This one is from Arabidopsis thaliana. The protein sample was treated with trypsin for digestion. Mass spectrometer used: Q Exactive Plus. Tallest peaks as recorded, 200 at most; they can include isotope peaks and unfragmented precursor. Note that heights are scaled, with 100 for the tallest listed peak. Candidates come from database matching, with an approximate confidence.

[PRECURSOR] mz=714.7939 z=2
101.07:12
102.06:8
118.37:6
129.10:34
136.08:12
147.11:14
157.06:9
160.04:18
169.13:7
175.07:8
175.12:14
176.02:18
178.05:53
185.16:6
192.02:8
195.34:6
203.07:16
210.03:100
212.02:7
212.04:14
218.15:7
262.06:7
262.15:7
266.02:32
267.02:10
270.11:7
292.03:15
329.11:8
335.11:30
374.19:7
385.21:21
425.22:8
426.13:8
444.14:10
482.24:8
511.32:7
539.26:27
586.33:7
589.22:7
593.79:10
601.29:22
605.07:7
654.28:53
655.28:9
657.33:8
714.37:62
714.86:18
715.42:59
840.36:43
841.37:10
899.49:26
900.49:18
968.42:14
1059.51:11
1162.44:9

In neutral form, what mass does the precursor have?
Multiplying (m/z − 1.00728) by 2 gives a neutral mass of 1427.573 Da.

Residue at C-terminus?
R, that is, arginine.

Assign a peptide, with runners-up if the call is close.
#1 SDSGNQWN[+0.9840]GGYSR: confident, 99%

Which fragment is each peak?
175.12: y1, 262.15: y2, 425.22: y3, 482.24: y4, 539.26: y5, 654.28: y6, 840.36: y7, 968.42: y8, 203.07: b2, 589.22: b6, 329.11: b4-H2O, 444.14: b5-NH3, 175.07: a2, 101.07: imm(Q), 136.08: imm(Y), 655.28: y6 isotope, 841.37: y7 isotope